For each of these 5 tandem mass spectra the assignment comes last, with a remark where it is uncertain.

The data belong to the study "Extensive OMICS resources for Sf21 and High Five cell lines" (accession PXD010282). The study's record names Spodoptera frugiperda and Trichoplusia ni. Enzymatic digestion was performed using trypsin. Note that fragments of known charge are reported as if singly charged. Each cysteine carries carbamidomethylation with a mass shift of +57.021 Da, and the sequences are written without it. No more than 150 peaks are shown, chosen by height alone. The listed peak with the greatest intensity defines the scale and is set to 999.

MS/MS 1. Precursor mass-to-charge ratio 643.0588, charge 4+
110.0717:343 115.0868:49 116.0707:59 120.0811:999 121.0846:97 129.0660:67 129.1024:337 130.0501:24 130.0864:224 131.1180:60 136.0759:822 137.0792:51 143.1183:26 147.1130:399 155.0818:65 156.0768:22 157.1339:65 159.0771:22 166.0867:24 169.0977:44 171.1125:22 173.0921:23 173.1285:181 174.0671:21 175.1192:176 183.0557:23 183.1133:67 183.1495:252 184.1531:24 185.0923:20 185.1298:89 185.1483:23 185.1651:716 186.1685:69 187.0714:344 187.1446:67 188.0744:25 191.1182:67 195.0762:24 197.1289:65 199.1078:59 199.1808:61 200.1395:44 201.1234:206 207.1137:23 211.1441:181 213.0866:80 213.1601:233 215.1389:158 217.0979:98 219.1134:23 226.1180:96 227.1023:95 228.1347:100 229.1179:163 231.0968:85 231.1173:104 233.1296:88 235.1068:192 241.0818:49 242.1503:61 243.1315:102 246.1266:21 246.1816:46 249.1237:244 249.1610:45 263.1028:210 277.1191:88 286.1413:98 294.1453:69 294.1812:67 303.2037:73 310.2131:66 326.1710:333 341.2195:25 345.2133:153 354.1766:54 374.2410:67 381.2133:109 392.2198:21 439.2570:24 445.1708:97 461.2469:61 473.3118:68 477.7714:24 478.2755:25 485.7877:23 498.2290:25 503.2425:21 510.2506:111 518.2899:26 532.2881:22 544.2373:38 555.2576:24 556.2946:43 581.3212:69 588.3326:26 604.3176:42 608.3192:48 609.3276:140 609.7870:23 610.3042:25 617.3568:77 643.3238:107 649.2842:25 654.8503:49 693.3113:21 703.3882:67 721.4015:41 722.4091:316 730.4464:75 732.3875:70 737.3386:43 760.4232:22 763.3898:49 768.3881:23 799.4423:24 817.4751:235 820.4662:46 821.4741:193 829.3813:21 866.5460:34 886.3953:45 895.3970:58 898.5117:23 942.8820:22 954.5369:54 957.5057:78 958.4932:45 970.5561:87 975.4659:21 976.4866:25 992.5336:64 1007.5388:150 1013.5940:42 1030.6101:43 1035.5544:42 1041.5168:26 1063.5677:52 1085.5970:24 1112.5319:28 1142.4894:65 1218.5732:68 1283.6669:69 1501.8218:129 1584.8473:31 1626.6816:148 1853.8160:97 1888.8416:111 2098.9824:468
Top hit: LVEEPIVAAYCVTEPGAGSDVAGVK + a calcium ion in place of two protons (+37.947 Da) (site open)
ID confidence: about even, 40%
Alternative assignments: none found
Labelled peaks: [(129.1024, "y1-H2O"), (130.0864, "y1-NH3"), (136.0759, "imm. Y"), (137.0792, "imm. Y isotope"), (147.1130, "y1"), (185.1651, "a2"), (186.1685, "a2 isotope"), (213.1601, "b2"), (226.1180, "internal PGA"), (228.1347, "internal VAG"), (242.1503, "internal VAA"), (246.1816, "y2"), (286.1413, "internal DVA"), (303.2037, "y3"), (310.2131, "internal PIV"), (374.2410, "y4"), (439.2570, "internal EPIV"), (473.3118, "y5"), (588.3326, "y6"), (732.3875, "y8"), (886.3953, "y18-H2O(2+)"), (895.3970, "y18(2+)"), (957.5057, "y11"), (1085.5970, "b10"), (1888.8416, "y19"), (2098.9824, "y21")]

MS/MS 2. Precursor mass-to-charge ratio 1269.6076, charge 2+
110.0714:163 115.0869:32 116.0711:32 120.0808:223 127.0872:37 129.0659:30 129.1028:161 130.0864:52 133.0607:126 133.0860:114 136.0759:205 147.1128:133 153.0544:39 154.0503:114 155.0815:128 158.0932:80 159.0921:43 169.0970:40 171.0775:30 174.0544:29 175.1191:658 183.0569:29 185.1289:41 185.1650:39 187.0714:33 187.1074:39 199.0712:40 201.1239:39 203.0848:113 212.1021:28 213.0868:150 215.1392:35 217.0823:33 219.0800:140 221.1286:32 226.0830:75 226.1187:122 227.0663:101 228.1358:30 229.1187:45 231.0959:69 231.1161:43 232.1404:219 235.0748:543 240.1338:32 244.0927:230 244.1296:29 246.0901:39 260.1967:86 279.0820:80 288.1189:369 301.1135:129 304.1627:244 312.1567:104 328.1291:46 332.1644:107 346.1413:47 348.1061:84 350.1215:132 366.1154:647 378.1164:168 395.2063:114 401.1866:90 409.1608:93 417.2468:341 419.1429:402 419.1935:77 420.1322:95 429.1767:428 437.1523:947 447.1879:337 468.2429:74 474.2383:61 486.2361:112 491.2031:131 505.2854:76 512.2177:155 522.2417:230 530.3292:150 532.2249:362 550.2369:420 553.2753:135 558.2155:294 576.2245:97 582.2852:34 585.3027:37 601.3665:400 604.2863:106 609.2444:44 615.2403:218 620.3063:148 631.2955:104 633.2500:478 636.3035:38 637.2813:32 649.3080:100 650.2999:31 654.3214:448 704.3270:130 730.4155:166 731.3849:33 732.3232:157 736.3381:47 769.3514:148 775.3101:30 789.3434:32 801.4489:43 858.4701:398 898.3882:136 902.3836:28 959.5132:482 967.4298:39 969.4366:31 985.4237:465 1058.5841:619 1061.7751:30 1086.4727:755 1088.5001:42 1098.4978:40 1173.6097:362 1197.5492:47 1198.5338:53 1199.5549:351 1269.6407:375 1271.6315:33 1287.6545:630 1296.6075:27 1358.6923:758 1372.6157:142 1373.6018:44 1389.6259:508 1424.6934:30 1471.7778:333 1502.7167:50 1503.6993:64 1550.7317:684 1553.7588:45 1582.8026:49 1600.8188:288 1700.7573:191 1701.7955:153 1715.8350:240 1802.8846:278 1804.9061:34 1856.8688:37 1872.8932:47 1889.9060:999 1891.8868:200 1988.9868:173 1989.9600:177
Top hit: SM(+15.99)MALVSSDELANDVTGAEALLER
ID confidence: about even, 60%
Alternative assignments: SMM(+15.99)ALVSSDELANDVTGAEALLER (less likely, 35%)
Organism: Spodoptera frugiperda
Labelled peaks (top candidate): [(129.0659, "internal GA"), (158.0932, "y1-NH3"), (169.0970, "internal VS-H2O"), (171.0775, "b2-CH4SO"), (175.1191, "y1"), (185.1289, "internal AL"), (187.1074, "internal VS"), (201.1239, "internal VT"), (203.0848, "internal MA"), (235.0748, "b2"), (279.0820, "internal M(+15.99)M"), (301.1135, "internal AND"), (304.1627, "y2"), (348.1061, "b3-H2O"), (350.1215, "internal M(+15.99)MA"), (366.1154, "b3"), (409.1608, "a4"), (417.2468, "y3"), (419.1429, "b4-H2O"), (437.1523, "b4"), (486.2361, "b5-CH4SO"), (522.2417, "a5"), (530.3292, "y4"), (532.2249, "b5-H2O"), (550.2369, "b5"), (585.3027, "b6-CH4SO"), (601.3665, "y5"), (631.2955, "b6-H2O"), (649.3080, "b6"), (730.4155, "y6"), (736.3381, "b7"), (801.4489, "y7"), (858.4701, "y8"), (959.5132, "y9"), (1058.5841, "y10"), (1173.6097, "y11"), (1287.6545, "y12"), (1358.6923, "y13"), (1471.7778, "y14"), (1582.8026, "y15-H2O"), (1600.8188, "y15"), (1715.8350, "y16"), (1802.8846, "y17"), (1872.8932, "y18-NH3"), (1889.9060, "y18"), (1988.9868, "y19")]

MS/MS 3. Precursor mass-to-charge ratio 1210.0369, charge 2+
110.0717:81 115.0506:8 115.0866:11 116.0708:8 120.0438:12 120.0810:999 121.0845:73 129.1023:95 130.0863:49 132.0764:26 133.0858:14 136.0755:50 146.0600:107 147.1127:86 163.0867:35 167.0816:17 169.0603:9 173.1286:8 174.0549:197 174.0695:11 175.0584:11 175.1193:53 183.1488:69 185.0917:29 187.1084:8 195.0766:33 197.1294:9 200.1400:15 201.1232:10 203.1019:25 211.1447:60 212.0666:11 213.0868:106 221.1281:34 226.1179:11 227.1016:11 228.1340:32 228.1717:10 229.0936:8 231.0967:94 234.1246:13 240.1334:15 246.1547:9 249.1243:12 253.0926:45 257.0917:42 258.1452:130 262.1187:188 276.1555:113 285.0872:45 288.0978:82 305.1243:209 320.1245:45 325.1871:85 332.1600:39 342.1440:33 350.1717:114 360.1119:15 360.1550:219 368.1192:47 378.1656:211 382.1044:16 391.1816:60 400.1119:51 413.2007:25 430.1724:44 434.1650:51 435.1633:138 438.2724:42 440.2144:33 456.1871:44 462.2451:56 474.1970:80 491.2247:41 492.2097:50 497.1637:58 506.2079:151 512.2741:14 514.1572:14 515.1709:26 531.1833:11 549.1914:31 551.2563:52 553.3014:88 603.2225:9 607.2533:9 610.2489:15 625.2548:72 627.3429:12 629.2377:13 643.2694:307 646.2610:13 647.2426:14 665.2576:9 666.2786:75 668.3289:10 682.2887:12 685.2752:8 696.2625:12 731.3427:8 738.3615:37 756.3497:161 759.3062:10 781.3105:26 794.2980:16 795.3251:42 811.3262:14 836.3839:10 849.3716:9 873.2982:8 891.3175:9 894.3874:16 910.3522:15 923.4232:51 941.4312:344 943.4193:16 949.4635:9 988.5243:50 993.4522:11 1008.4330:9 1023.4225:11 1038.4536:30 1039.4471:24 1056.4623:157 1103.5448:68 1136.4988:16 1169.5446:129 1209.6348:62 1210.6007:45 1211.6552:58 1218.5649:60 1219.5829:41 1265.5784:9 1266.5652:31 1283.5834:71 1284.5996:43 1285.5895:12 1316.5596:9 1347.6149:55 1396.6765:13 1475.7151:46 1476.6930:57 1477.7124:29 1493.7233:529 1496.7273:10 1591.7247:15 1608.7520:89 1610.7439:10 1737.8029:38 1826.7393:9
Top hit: TTFNW(+31.99)EDPLNLDGQLHDDEK
ID confidence: highly likely, 85%
Alternative assignments: none found
Mods: dioxidation on W5 | Monoisotopic mass: 2418.0612 Da | Precursor mass error: -0.8 ppm | Explained intensity: 60% | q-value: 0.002
Labelled peaks: [(110.0717, "imm. H"), (120.0810, "imm. F"), (121.0845, "imm. F isotope"), (129.1023, "y1-H2O"), (130.0863, "y1-NH3"), (147.1127, "y1"), (183.1488, "internal PL-CO"), (185.0917, "b2-H2O"), (200.1400, "internal LN-CO"), (203.1019, "b2"), (211.1447, "internal PL"), (213.0868, "internal DP"), (221.1281, "internal TF-CO"), (228.1340, "internal LN"), (234.1246, "internal FN-CO"), (249.1243, "internal TF"), (253.0926, "internal HD"), (258.1452, "y2-H2O"), (262.1187, "internal FN"), (276.1555, "y2"), (325.1871, "internal PLN"), (332.1600, "b3-H2O"), (350.1717, "b3"), (368.1192, "internal HDD"), (391.1816, "y3"), (438.2724, "internal PLNL"), (440.2144, "internal DPLN"), (497.1637, "internal HDDE"), (506.2079, "y4"), (553.3014, "internal PLNLD"), (625.2548, "y5-H2O"), (643.2694, "y5"), (665.2576, "b5-NH3"), (682.2887, "b5"), (738.3615, "y13-H2O(2+)"), (756.3497, "y6"), (794.2980, "b6-NH3"), (811.3262, "b6"), (923.4232, "y8-H2O"), (941.4312, "y8"), (1038.4536, "y9-H2O"), (1056.4623, "y9"), (1136.4988, "b9"), (1169.5446, "y10"), (1265.5784, "y11-H2O"), (1266.5652, "y11-NH3"), (1283.5834, "y11"), (1396.6765, "y12"), (1475.7151, "y13-H2O"), (1476.6930, "y13-NH3"), (1493.7233, "y13"), (1591.7247, "y14-NH3"), (1608.7520, "y14"), (1737.8029, "y15")]

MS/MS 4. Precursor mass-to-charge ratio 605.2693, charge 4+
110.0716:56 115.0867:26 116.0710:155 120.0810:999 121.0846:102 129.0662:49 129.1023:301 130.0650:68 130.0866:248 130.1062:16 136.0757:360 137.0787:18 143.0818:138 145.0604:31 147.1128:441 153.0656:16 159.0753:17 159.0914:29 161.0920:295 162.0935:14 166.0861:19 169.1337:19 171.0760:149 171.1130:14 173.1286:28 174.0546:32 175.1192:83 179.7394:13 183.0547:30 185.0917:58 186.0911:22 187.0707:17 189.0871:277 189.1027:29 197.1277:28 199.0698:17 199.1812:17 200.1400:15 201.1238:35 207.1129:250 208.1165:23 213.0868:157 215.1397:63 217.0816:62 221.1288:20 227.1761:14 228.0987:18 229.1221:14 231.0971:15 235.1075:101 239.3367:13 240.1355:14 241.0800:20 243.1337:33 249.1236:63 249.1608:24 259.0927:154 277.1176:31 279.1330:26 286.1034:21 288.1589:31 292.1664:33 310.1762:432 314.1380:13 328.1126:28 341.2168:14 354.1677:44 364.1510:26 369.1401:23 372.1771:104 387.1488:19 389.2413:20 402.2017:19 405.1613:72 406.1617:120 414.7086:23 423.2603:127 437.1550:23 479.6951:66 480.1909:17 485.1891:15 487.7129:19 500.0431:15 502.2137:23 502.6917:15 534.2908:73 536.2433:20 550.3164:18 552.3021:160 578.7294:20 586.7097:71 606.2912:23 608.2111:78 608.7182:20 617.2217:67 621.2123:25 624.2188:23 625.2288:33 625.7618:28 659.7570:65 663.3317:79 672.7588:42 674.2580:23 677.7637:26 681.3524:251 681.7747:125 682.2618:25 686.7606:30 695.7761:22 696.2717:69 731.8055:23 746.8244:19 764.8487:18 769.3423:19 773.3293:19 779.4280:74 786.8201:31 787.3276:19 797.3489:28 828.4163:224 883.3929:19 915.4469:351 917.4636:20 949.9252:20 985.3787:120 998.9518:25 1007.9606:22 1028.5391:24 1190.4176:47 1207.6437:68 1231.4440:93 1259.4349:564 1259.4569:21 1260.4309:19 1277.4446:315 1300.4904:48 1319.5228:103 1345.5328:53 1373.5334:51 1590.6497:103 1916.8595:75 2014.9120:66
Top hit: TSTDPDETFTGSLLSFEELYK + a calcium ion in place of two protons (+37.947 Da) (site open)
ID confidence: highly likely, 90%
Alternative assignments: none found
Labelled peaks: [(120.0810, "imm. F"), (121.0846, "imm. F isotope"), (129.1023, "y1-H2O"), (130.0866, "y1-NH3"), (130.1062, "y1-H2O isotope"), (136.0757, "imm. Y"), (137.0787, "imm. Y isotope"), (145.0604, "internal GS"), (147.1128, "y1"), (159.0753, "internal TG"), (161.0920, "a2"), (162.0935, "a2 isotope"), (171.0760, "b2-H2O"), (173.1286, "internal SL-CO"), (185.0917, "internal DP-CO"), (189.0871, "b2"), (199.0698, "internal TD-H2O"), (199.1812, "internal LL-CO"), (201.1238, "internal SL"), (207.1129, "internal SF-CO"), (208.1165, "internal SF-CO isotope"), (213.0868, "internal DP"), (215.1397, "internal EL-CO"), (217.0816, "internal TD"), (221.1288, "internal TF-CO"), (227.1761, "internal LL"), (231.0971, "internal ET"), (235.1075, "internal SF"), (241.0800, "internal EE-H2O"), (243.1337, "internal EL"), (249.1236, "internal TF"), (259.0927, "internal EE"), (277.1176, "internal FE"), (292.1664, "y2-H2O"), (310.1762, "y2"), (354.1677, "internal EEL-H2O"), (364.1510, "internal SFE"), (372.1771, "internal EEL"), (387.1488, "b4-H2O"), (405.1613, "b4"), (406.1617, "internal FEE"), (414.7086, "y6(2+)"), (423.2603, "y3"), (502.2137, "b5"), (534.2908, "y4-H2O"), (552.3021, "y4"), (663.3317, "y5-H2O"), (681.3524, "y5"), (828.4163, "y6"), (915.4469, "y7"), (949.9252, "y16-H2O(2+)"), (1028.5391, "y8"), (1190.4176, "b11"), (1259.4349, "b12-H2O"), (1260.4309, "b12-H2O isotope"), (1277.4446, "b12"), (1590.6497, "b15"), (1916.8595, "y16")]

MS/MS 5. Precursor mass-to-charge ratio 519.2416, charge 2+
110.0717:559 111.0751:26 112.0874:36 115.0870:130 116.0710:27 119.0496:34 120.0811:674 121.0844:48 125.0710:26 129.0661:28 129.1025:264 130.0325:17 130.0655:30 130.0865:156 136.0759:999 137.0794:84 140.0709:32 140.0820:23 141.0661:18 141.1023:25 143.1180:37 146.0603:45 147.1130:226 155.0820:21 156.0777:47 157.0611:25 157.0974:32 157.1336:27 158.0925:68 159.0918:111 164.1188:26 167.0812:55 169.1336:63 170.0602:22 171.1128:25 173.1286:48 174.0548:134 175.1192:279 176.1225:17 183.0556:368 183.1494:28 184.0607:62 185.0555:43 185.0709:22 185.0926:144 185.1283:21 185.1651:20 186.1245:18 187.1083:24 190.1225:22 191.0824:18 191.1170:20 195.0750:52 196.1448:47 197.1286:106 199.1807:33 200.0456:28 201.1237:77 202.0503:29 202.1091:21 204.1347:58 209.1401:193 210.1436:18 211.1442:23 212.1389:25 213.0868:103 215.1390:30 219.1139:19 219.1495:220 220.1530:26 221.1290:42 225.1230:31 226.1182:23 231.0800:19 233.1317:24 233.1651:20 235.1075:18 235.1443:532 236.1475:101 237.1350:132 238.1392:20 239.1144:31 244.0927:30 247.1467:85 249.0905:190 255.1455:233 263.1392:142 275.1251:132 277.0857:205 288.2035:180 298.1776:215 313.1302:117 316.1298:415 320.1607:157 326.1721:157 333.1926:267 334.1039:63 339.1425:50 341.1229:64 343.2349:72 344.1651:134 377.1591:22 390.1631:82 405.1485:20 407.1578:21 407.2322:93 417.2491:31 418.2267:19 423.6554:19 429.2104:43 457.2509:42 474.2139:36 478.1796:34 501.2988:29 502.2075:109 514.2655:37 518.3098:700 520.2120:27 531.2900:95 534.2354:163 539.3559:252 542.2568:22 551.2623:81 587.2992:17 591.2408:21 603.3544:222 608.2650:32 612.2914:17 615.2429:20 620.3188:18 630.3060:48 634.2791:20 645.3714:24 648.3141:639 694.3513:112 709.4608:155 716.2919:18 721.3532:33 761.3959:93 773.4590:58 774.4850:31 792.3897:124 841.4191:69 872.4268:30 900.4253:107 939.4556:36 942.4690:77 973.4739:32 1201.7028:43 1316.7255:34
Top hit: M(+15.99)ELPW(+31.99)WK
ID confidence: highly likely, 90%
Alternative assignments: none found
Mods: oxidation on M1 and dioxidation on W5 | Monoisotopic mass: 1036.4688 Da | Precursor mass error: -0.2 ppm | Explained intensity: 19% | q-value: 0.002
Labelled peaks: [(129.1025, "y1-H2O"), (130.0865, "y1-NH3"), (147.1130, "y1"), (159.0918, "imm. W"), (213.0868, "b2-CH4SO"), (249.0905, "a2"), (277.0857, "b2"), (326.1721, "b3-CH4SO"), (333.1926, "y2"), (534.2354, "y3-NH3"), (551.2623, "y3"), (630.3060, "y4-H2O"), (648.3141, "y4"), (761.3959, "y5"), (872.4268, "y6-H2O")]